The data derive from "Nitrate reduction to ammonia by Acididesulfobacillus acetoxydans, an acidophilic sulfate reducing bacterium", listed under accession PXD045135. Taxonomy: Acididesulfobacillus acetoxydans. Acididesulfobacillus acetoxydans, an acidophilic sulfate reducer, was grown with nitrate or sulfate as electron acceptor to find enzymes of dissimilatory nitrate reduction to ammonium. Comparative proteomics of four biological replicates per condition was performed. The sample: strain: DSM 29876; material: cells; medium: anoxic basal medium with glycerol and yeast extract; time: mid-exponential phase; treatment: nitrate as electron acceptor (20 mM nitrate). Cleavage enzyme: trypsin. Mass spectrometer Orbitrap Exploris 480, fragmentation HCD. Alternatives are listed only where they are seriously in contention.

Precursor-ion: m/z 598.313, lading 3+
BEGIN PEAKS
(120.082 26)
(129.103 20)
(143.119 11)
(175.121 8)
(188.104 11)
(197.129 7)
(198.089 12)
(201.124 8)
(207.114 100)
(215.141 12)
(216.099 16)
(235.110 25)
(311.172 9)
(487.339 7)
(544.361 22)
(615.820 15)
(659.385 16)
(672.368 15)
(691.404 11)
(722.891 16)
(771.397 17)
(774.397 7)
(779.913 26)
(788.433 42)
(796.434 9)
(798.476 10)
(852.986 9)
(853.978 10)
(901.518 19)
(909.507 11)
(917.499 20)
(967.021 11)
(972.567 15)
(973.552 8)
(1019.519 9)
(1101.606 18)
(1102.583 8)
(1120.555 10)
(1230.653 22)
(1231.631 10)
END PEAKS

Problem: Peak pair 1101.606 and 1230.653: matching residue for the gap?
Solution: The peaks are 129.047 apart, matching glutamate (E) with residue mass 129.043.

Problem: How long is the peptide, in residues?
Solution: Its length is 16 residues.

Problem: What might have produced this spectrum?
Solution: SFNTIEEAIEDIRAGK
Match confidence: secure, 99%

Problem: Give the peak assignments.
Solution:
- 120.082: imm(F)
- 129.103: y1-18
- 188.104: internal NT-28
- 197.129: internal TI-18
- 198.089: internal NT-18
- 207.114: a2
- 215.141: internal TI
- 216.099: internal NT
- 235.110: b2
- 544.361: y5
- 615.820: y11^2+
- 659.385: y6
- 672.368: y12^2+
- 722.891: y13^2+
- 779.913: y14^2+
- 788.433: y7
- 901.518: y8
- 1101.606: y10
- 1230.653: y11